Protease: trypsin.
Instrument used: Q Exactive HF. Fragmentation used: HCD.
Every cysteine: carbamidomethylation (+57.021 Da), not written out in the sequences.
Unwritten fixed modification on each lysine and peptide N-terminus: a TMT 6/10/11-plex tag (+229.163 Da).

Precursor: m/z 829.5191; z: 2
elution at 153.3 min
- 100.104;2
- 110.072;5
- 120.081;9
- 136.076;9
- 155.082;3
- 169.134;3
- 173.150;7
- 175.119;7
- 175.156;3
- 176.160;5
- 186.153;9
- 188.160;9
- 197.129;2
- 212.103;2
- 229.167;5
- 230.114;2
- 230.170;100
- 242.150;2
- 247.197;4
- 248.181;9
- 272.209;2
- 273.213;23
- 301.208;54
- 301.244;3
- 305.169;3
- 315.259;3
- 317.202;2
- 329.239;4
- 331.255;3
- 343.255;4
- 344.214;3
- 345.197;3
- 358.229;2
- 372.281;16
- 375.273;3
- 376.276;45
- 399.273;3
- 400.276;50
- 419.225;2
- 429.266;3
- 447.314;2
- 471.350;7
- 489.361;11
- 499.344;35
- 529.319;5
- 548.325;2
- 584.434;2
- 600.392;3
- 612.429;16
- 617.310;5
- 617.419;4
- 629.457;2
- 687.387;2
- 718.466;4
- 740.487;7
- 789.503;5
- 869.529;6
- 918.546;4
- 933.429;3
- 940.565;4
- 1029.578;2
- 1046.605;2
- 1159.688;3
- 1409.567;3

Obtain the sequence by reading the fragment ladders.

The precursor's neutral mass is 1657.024 Da, given m/z 829.5191 and charge 2+.

y ladder as read from the C-terminus, with water plus a proton (19.018) as the base:
y1 376.276: +357.258 = K(+229.16)
y2 489.361: +113.085 = L/I
y3 617.419: +128.058 = Q
y4 718.466: +101.047 = T
y5 789.503: +71.037 = A
y6 918.546: +129.043 = E
y7 1046.605: +128.059 = Q
y8 1159.688: +113.083 = L/I
Between the last y ion and the whole peptide (MH+): 498.34 = possibly L/I + R, after taking off the terminal +229.16

b series (read from the N-terminus; start 1.007, a proton):
b1 301.208: +300.201 = A with the terminal +229.16
b2 400.276: +99.068 = V
b3 499.344: +99.068 = V
b4 612.429: +113.085 = L/I
b5 740.487: +128.058 = Q
b6 869.529: +129.042 = E
b7 940.565: +71.036 = A

With a calculated mass of 1657.018 Da, AVVLQEATQIK is the matched peptide. Telling L from I takes more than these masses.

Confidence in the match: secure
Ion assignments:
376.276,y1
489.361,y2
617.419,y3
718.466,y4
789.503,y5
918.546,y6
1046.605,y7
1159.688,y8
301.208,b1
400.276,b2
499.344,b3
612.429,b4
740.487,b5
869.529,b6
940.565,b7
600.392,y3-NH3
1029.578,y7-NH3
273.213,a1
372.281,a2
471.350,a3
584.434,a4
212.103,internal TQ-H2O
230.114,internal TQ
242.150,internal LQ
230.170,tag ion